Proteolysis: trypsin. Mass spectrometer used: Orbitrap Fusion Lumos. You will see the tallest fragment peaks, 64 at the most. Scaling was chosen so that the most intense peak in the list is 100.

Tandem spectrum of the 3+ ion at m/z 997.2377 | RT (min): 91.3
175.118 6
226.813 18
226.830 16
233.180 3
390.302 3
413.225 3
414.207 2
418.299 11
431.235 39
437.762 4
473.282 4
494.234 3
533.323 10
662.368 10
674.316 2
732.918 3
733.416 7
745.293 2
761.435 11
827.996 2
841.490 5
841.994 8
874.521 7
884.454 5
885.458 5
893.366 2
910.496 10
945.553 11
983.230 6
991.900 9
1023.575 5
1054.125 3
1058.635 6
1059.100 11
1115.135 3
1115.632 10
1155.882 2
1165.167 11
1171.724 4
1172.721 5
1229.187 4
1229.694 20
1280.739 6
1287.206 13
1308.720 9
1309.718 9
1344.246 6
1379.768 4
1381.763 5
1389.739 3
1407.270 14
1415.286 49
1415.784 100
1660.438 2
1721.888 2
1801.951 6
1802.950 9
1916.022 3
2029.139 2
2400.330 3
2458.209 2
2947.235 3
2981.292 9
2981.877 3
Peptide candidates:
* [TMTpro]-LDEVIALLPGAERPTILPLAGDQQR: confident, 99%
Modifications: a TMTpro tag on the N-terminus | Calculated monoisotopic mass: 2988.6933 Da | Precursor error: -0.7 ppm | Matched intensity: 35% | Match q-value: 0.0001 | Observed mass: 2988.691 Da | Order taken from the database: P9-E12, P14-L17, P18-L19, A20-D22
Matched peaks: y1+ (175.118) | a1+ (390.302) | y3-H2O+ (413.225) | y3-NH3+ (414.207) | b1+ (418.299) | y3+ (431.235) | b2+ (533.323) | b3+ (662.368) | y6+ (674.316) | y13++ (732.918) | b4+ (761.435) | b13++ (841.490) | b13++ 13C (841.994) | b5+ (874.521) | y8+ (884.454) | y8+ 13C (885.458) | b6+ (945.553) | b7+ (1058.635) | y21++ (1115.135) | b8+ (1171.724) | b8+ 13C (1172.721) | y23++ (1229.187) | y12+ (1308.720) | y12+ 13C (1309.718) | b23++ (1344.246) | y17-NH3+ (1801.951) | y17-NH3+ 13C (1802.950)